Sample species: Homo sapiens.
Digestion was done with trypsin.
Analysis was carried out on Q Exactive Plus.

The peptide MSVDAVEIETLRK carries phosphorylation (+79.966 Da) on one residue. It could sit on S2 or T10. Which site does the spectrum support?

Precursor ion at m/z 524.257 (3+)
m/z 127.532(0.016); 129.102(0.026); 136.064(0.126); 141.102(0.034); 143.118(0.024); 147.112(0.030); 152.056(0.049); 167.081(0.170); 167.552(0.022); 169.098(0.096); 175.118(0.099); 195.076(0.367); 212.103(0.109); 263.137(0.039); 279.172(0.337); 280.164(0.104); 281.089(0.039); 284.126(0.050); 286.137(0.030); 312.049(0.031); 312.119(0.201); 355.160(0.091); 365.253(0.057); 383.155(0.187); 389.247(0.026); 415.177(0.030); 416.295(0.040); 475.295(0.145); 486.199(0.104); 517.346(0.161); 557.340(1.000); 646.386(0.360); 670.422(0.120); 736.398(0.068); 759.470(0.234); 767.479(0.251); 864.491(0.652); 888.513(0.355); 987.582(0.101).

The modification sits at S2, so the peptide is MS(ph)VDAVEIETLRK. Agreement with y5 at 646.386, y6 at 759.470 and y7 at 888.513 is found for S2 but not for T10.

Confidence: firm
Fragment annotation:
147.112 → y1
416.295 → y3
517.346 → y4
646.386 → y5
759.470 → y6
888.513 → y7
987.582 → y8
129.102 → y1-H2O
486.199 → b5-H3PO4
286.137 → int(VDA)